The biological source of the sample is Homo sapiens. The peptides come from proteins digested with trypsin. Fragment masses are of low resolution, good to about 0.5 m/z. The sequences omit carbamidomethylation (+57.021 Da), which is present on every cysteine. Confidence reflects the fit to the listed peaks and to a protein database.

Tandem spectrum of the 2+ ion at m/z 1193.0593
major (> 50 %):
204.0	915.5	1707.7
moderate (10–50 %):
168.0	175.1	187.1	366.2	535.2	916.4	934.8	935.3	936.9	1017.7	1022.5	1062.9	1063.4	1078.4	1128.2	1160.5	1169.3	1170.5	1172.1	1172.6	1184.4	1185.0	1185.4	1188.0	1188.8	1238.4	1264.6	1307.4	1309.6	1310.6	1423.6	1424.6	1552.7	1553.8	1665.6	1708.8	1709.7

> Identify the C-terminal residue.
It is arginine (R).

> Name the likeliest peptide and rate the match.
- IFKGCNIENACYPLGICAER (confident)

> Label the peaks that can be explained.
175.1 y1
535.2 y4
915.5 y8
1078.4 y9
1238.4 y10
1309.6 y11
1423.6 y12
1552.7 y13
1665.6 y14
1063.4 y18++
1307.4 b11
1184.4 precursor-H2O++
1185.0 precursor-NH3++
916.4 y8 iso1
1553.8 y13 iso1

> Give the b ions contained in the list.
b11.

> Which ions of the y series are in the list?
y1, y4, y8, y9, y10, y11, y12, y13, y14 and y18.